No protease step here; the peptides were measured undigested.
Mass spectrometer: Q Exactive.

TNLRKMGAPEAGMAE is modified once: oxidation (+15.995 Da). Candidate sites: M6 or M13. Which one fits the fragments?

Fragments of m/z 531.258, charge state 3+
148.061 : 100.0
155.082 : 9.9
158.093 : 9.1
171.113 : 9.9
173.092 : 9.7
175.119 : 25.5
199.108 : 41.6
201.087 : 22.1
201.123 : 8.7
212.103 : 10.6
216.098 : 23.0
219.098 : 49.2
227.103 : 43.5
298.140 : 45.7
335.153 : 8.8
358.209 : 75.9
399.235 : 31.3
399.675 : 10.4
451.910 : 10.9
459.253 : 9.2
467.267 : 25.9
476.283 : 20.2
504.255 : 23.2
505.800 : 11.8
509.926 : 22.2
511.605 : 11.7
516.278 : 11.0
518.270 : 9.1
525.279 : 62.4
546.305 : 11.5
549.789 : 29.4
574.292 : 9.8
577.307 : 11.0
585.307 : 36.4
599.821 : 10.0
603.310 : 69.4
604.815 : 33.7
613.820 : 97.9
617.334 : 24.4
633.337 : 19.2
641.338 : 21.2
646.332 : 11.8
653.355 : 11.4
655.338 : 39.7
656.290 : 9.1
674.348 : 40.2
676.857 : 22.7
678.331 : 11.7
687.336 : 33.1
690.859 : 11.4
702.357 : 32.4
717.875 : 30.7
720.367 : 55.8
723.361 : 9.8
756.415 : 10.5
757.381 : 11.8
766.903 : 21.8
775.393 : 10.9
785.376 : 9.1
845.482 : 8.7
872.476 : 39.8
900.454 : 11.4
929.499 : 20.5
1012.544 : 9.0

For b11^2 at 585.307, b12^2 at 613.820 and b8 at 872.476, M13 gives a match and placement on M6 gives none. TNLRKMGAPEAGM[Oxidation]AE, with M13 as the site.

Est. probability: 99%
Peaks accounted for: 148.061 = y1; 219.098 = y2; 216.098 = b2; 872.476 = b8; 549.789 = b10^2; 585.307 = b11^2; 613.820 = b12^2; 687.336 = b13^2; 201.087 = y2-H2O; 656.290 = y7-CH4SO; 467.267 = b4-H2O; 604.815 = b12-H2O^2; 678.331 = b13-H2O^2; 509.926 = p-CH4SO^3; 298.140 = APE internal